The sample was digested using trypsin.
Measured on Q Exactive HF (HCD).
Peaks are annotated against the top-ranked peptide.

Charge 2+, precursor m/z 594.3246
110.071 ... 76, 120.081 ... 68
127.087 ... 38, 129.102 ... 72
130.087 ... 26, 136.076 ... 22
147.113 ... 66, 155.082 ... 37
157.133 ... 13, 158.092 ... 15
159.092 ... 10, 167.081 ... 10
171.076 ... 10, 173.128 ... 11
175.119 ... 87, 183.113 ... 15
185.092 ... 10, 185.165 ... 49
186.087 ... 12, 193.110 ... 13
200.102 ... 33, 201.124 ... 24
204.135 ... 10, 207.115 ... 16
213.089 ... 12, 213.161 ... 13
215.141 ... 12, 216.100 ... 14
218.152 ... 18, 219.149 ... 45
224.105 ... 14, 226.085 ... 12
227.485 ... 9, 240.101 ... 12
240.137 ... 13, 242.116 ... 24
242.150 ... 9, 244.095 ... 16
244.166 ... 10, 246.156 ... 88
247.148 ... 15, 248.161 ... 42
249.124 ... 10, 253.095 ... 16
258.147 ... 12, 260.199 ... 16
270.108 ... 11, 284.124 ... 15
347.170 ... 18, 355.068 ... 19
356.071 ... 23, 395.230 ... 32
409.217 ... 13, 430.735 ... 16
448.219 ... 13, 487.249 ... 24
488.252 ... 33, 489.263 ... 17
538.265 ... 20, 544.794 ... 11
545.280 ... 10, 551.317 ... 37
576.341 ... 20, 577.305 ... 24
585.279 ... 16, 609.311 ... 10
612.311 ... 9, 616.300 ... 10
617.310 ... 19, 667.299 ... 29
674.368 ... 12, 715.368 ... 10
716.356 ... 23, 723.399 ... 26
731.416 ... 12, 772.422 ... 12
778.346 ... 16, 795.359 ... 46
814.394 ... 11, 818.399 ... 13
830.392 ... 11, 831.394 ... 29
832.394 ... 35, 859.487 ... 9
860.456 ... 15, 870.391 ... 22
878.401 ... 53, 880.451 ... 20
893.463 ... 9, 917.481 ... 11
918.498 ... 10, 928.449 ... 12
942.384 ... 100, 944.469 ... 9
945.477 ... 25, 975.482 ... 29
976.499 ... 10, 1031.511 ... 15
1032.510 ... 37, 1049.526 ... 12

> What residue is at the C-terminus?
K = lysine.

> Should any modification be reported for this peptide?
No, none to report.

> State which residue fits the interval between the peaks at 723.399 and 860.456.
The match is histidine (H): gap 137.057, residue mass 137.059.

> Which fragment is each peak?
  147.113 y1
  260.199 y2
  576.341 y5
  723.399 y6
  860.456 y7
  430.735 y7^2
  975.482 y8
  488.252 y8^2
  544.794 y9^2
  213.161 b2
  612.311 b5
  928.449 b8
  129.102 y1-H2O
  130.087 y1-NH3
  185.165 a2
  110.071 imm(H)
  120.081 imm(F)

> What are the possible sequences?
{"VIDHFTSQLK": 0.99}